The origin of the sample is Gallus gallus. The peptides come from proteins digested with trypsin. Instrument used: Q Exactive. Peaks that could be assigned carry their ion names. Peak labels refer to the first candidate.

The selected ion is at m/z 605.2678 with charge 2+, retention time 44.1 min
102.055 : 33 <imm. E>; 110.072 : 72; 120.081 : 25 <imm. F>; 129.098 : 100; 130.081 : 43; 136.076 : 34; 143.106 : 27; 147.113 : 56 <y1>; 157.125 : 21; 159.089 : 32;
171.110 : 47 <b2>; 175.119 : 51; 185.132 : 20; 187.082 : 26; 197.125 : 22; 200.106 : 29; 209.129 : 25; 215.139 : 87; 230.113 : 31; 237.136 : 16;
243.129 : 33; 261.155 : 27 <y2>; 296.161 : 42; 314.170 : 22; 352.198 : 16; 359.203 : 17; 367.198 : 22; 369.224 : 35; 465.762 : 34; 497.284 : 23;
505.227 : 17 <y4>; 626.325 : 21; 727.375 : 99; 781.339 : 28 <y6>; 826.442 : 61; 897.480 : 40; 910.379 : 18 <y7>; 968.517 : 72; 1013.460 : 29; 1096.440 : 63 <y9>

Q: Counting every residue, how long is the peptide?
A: 10 amino acid residues.

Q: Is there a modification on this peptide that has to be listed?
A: No.

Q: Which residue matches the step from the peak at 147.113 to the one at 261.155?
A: They sit 114.042 apart, and that matches asparagine (N) (residue mass 114.043).

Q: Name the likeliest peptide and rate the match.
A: {"IGEEFEEDNK": "99%"}